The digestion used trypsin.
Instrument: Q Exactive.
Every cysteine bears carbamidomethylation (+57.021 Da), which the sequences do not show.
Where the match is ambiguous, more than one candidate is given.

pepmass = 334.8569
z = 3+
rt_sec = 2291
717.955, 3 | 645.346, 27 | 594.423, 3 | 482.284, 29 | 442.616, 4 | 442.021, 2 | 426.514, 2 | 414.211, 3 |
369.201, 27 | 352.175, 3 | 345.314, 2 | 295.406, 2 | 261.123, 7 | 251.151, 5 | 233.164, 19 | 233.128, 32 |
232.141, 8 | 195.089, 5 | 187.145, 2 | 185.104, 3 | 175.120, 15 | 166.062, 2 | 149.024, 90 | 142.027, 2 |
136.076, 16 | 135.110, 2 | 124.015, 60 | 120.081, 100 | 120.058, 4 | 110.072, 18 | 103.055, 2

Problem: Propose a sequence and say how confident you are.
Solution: M(+15.99)ILFIHGR - highly likely, 95%

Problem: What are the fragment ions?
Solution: 120.08 [Imm-F]; 233.13 [a2]; 482.28 [y4]; 369.20 [y3]; 110.07 [Imm-H]; 175.12 [y1]; 232.14 [y2]; 261.12 [b2]; 251.15 [internal-IH]; 195.09 [internal-HG]; 352.18 [y3-NH3]; 185.10 [y3 2+]

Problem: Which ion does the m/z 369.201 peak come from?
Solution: Assignment for m/z 369.201: y3, i.e. the last 3 residues (HGR), charge 1+.

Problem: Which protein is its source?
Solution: Uncharacterized protein (TPHV1_40015, A0A0B7GY51, Treponema phagedenis), residues 2 to 9.